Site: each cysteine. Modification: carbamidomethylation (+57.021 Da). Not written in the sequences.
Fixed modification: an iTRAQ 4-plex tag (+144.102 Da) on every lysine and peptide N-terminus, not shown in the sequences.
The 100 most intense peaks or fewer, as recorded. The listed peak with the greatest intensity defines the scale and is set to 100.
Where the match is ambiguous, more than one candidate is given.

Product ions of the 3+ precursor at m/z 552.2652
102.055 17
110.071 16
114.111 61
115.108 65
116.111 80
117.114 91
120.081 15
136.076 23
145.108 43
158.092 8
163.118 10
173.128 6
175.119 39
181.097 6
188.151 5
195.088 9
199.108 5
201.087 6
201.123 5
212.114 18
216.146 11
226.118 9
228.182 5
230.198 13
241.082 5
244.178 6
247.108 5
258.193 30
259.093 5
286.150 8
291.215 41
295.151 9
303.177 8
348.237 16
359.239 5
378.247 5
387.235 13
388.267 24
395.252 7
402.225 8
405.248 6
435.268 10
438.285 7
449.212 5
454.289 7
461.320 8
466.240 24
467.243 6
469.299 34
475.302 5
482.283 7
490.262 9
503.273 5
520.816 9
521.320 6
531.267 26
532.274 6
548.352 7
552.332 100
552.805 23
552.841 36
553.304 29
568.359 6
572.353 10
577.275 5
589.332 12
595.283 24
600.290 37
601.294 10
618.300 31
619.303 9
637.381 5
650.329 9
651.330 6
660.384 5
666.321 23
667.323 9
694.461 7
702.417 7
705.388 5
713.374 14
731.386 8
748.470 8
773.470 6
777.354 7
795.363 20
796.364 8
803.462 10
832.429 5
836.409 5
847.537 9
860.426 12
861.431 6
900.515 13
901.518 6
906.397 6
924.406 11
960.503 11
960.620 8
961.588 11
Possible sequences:
* AWESLEEAEYQR (prob. 99%)
Elemental formula: C70[13C]3H107N18[15N]O25 | Backbone bonds with an ion: 11 of 11 | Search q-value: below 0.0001 | Organism: Mus musculus | Residues whose order the peaks leave open: none
Fragment annotation:
102.055: imm E
114.111: tag reporter
115.108: tag reporter
116.111: tag reporter
117.114: tag reporter
136.076: imm Y
145.108: whole tag
158.092: y1-NH3
175.119: y1
188.151: a1
216.146: b1
286.150: y2-NH3
303.177: y2
402.225: b2
449.212: y3-NH3
466.240: y3
467.243: y3 iso1
503.273: a3
531.267: b3
532.274: b3 iso1
577.275: y4-H2O
595.283: y4
600.290: b4-H2O
601.294: b4-H2O iso1
618.300: b4
619.303: b4 iso1
666.321: y5
667.323: y5 iso1
713.374: b5-H2O
731.386: b5
777.354: y6-H2O
795.363: y6
796.364: y6 iso1
832.429: a6
860.426: b6
861.431: b6 iso1
906.397: y7-H2O
924.406: y7

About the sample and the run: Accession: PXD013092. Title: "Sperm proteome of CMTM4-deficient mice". Sample source (organism): Mus musculus. Sample conditions: material: sperm; itraq mix: Cmtm4 knockout and wild type. Proteolysis: trypsin. Instrument | Q Exactive.